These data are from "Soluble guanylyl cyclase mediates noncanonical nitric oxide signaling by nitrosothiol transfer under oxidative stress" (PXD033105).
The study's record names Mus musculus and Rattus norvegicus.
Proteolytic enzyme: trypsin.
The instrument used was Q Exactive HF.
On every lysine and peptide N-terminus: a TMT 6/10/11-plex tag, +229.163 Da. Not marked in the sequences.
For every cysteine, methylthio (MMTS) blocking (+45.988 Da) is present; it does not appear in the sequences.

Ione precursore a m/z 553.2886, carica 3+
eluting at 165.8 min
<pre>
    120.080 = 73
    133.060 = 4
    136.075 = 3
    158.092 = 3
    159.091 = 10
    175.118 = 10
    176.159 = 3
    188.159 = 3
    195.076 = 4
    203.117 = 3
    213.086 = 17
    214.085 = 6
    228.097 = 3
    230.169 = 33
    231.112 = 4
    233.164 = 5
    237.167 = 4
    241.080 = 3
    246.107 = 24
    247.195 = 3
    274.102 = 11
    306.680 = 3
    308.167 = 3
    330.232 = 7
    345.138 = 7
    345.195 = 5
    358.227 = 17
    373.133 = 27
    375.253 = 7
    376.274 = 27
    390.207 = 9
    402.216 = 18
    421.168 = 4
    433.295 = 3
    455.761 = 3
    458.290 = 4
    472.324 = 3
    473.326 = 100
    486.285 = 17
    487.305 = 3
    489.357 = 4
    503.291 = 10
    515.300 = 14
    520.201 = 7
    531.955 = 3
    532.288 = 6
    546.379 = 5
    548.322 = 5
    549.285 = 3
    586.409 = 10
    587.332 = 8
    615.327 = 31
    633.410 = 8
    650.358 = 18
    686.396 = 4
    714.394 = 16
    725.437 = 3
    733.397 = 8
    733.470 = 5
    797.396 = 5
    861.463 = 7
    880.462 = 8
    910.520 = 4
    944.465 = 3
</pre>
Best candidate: QQEVFM(+15.99)FLTNR
Estimated confidence: 0.99
Modified residues: oxidation on M6; Formula: C71[13C]4H117N18[15N]O21S; Monoisotopic mass: 1656.8497 Da; Backbone bonds with an ion: 9 of 10; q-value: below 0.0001; Observed mass: 1656.844 Da
Fragment annotation:
  120.080 imm F
  158.092 y(1)-NH3
  175.118 y(1)
  230.169 tag ion
  330.232 a(1)
  358.227 b(1)
  390.207 y(3)
  458.290 a(2)
  486.285 b(2)
  503.291 y(4)
  531.955 prec-CH4SO+++
  532.288 prec-CH4SO+++ isotope
  587.332 a(3)
  615.327 b(3)
  650.358 y(5)
  686.396 a(4)
  714.394 b(4)
  733.397 y(6)-CH4SO
  797.396 y(6)
  861.463 b(5)
  880.462 y(7)-CH4SO
  944.465 y(7)